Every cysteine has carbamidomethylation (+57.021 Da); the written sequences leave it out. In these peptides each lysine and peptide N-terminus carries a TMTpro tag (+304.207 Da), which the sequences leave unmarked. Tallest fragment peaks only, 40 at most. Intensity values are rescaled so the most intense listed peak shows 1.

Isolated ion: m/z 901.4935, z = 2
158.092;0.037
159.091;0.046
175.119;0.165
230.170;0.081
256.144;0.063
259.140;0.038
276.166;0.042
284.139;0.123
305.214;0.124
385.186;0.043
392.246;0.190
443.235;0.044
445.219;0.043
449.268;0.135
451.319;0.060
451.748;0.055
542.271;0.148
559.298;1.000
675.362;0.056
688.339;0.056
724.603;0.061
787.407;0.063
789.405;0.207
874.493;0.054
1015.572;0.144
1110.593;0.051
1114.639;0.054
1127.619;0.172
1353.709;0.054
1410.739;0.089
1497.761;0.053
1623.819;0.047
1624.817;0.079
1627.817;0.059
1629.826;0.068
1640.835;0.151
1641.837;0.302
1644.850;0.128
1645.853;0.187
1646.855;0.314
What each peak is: 175.12 = y1 | 276.17 = y2 | 559.30 = y4 | 688.34 = y5 | 787.41 = y6 | 1127.62 = y9 | 1353.71 = y11 | 1410.74 = y12 | 392.25 = b1 | 449.27 = b2 | 675.36 = b4 | 789.41 = b5 | 1015.57 = b7 | 1114.64 = b8 | 158.09 = y1-NH3 | 259.14 = y2-NH3 | 445.22 = y3-NH3 | 542.27 = y4-NH3 | 1110.59 = y9-NH3 | 256.14 = int PW-CO | 284.14 = int PW | 385.19 = int PWT | 159.09 = imm W | 305.21 = intact tag
Call: SGPENLLVEPWTR
Confidence: 0.99
Mods: only the fixed ones
Calculated monoisotopic mass: 1800.9695 Da
Share of listed intensity explained: 64%
Backbone bonds with an ion: 9 of 12
Protein match: Zinc finger ZZ-type and EF-hand domain containing 1 (Zzef1, D3ZG78)
Organism: Rattus norvegicus
Measured neutral mass: 1800.972 Da

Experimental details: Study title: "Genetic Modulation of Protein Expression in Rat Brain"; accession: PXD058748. The sample was prepared from Rattus norvegicus. Experimental condition: material: whole brain. The protease here was trypsin. Peptides were fragmented with HCD and the spectra were recorded on Orbitrap Fusion.